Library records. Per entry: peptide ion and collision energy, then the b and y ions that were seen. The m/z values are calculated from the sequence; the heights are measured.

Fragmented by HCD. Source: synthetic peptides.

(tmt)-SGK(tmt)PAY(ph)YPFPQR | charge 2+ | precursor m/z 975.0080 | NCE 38
[175.119,62] = y1
[303.178,7] = y2
[317.202,17] = b1
[374.224,12] = b2
[400.230,100] = y3
[571.804,9] = b6++
[644.352,45] = y5
[653.336,28] = b7++
[731.482,88] = b3
[775.396,22] = b9++
[807.415,18] = y6
[816.910,13] = y11++
[899.571,12] = b5
[1050.444,8] = y7
[1142.601,10] = b6
[1218.534,63] = y9
[1305.664,16] = b7
[1549.786,14] = b9
[1774.897,11] = b11

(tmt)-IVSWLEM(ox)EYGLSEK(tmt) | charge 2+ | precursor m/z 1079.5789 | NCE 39
[343.254,100] = b1
[376.276,55] = y1
[442.323,66] = b2
[505.318,20] = y2
[529.355,58] = b3
[592.350,39] = y3
[705.434,12] = y4
[715.434,33] = b4
[762.456,31] = y5
[828.518,29] = b5
[925.519,24] = y6
[957.561,26] = b6
[1054.562,11] = y7
[1104.596,2] = b7
[1233.639,3] = b8
[1330.640,2] = y9
[1566.807,2] = b11
[1653.840,2] = b12

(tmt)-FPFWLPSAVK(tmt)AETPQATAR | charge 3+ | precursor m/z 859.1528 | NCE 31
[175.119,8] = y1
[377.239,70] = b1
[418.241,1] = y4
[474.291,2] = b2
[621.360,5] = b3
[643.352,7] = y6
[651.372,6] = y10++
[700.907,5] = y11++
[736.425,4] = y12++
[744.400,10] = y7
[779.941,1] = y13++
[807.439,14] = b4
[816.489,13] = b10++
[828.468,48] = y14++
[852.008,5] = b11++
[873.442,5] = y8
[885.010,13] = y15++
[916.529,15] = b12++
[920.523,18] = b5
[944.480,10] = y9
[967.053,11] = b13++
[978.049,10] = y16++
[1051.583,5] = y17++
[1079.609,2] = b15++
[1100.110,100] = y18++
[1104.608,1] = b7
[1165.651,3] = b17++
[1175.645,2] = b8
[1201.170,6] = b18++
[1274.714,2] = b9
[1301.737,3] = y10
[1400.806,2] = y11
[1558.875,1] = y13
[1655.928,9] = y14

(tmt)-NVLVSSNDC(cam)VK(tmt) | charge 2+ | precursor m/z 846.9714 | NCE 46
[344.213,100] = b1
[376.276,21] = y1
[443.282,57] = b2
[475.344,5] = y2
[556.366,35] = b3
[635.375,8] = y3
[655.434,9] = b4
[742.466,3] = b5
[750.402,2] = y4
[1038.509,2] = y7
[1058.568,1] = b8